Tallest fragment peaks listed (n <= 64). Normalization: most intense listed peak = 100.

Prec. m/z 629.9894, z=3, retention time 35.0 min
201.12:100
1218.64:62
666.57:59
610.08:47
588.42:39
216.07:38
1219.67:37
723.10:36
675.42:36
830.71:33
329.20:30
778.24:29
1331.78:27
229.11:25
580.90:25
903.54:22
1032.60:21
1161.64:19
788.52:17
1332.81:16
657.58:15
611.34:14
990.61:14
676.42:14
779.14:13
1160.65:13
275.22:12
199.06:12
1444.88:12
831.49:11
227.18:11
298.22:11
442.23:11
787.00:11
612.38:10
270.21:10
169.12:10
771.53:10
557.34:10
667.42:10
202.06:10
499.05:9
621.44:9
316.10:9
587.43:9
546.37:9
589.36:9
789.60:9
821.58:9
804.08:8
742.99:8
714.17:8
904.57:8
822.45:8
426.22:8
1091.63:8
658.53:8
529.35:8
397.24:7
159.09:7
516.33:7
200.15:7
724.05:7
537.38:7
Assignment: DLSQIIGEEDLSPTDKK
Probability correct: 99%
Other contenders: none
Mods: none | Chemical formula: C80H134N20O32 | Calculated mass: 1886.9473 Da | Bond coverage: 12 of 16 | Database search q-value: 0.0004 | Stretches of unproven order: D1-L2, P13-D15
Fragment annotation: 201.12 (a2+), 229.11 (b2+), 275.22 (y2+), 298.22 (b3-H2O+), 316.10 (b3+), 426.22 (b4-H2O+), 529.35 (a5+), 557.34 (b5+), 588.42 (y5+), 589.36 (y5+ isotope), 610.08 (y11++), 657.58 (y12-H2O++), 666.57 (y12++), 675.42 (y6+), 676.42 (y6+ isotope), 714.17 (y13-H2O++), 723.10 (y13++), 771.53 (y7-NH3+), 787.00 (y14++), 788.52 (y7+), 789.60 (y7+ isotope), 821.58 (y15-H2O++), 830.71 (y15++), 903.54 (y8+), 904.57 (y8+ isotope), 1032.60 (y9+), 1161.64 (y10+), 1218.64 (y11+), 1219.67 (y11+ isotope), 1331.78 (y12+), 1332.81 (y12+ isotope), 1444.88 (y13+)

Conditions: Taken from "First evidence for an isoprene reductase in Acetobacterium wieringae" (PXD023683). Sample conditions: organism: enrichment culture (Acetobacterium wieringae and Comamonas sp.); material: cells; medium: H2/bicarbonate minimal medium; treatment: isoprene; time: 10 days. The protease used was trypsin. The measurements used Orbitrap Fusion Lumos as the mass spectrometer and HCD for fragmentation. Expect fragment mass errors of up to 0.5 m/z.